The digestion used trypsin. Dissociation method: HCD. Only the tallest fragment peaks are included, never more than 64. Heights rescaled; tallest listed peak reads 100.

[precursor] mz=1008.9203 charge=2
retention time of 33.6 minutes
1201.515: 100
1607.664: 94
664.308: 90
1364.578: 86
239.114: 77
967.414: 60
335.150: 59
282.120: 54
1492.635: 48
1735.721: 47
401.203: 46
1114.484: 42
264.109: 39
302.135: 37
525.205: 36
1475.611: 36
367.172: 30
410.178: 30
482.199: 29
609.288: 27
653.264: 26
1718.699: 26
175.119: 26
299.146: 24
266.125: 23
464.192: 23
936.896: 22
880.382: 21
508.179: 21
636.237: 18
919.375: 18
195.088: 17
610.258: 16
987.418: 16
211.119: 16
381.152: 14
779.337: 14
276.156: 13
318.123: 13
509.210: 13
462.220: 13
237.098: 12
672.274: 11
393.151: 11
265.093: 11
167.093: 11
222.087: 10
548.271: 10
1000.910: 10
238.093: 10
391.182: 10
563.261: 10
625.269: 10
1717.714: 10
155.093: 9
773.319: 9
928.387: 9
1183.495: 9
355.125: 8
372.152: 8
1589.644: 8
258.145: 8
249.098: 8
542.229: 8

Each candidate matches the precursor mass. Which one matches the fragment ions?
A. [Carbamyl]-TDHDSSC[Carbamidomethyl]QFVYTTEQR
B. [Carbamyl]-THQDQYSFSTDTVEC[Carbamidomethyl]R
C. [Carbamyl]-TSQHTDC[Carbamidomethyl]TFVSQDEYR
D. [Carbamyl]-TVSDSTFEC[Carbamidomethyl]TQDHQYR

[Carbamyl]-THQDQYSFSTDTVEC[Carbamidomethyl]R, candidate B.

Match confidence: 99%
What each peak is: 1201.52 -> y(10), 1607.66 -> y(13), 664.31 -> y(5), 1364.58 -> y(11), 967.41 -> y(8), 335.15 -> y(2), 282.12 -> b(2), 1492.64 -> y(12), 1735.72 -> y(14), 1114.48 -> y(9), 264.11 -> b(2)-H2O, 525.21 -> b(4), 1475.61 -> y(12)-NH3, 410.18 -> b(3), 653.26 -> b(5), 1718.70 -> y(14)-NH3, 175.12 -> y(1), 266.13 -> internal HQ, 464.19 -> y(3), 936.90 -> y(15)²⁺, 880.38 -> y(7), 508.18 -> b(4)-NH3, 636.24 -> b(5)-NH3, 381.15 -> internal HQD, 779.34 -> y(6), 318.12 -> y(2)-NH3, 509.21 -> internal HQDQ, 393.15 -> b(3)-NH3, 563.26 -> y(4), 625.27 -> a(5), 1717.71 -> y(14)-H2O, 928.39 -> y(15)-NH3²⁺, 1183.50 -> y(10)-H2O, 372.15 -> internal QDQ, 1589.64 -> y(13)-H2O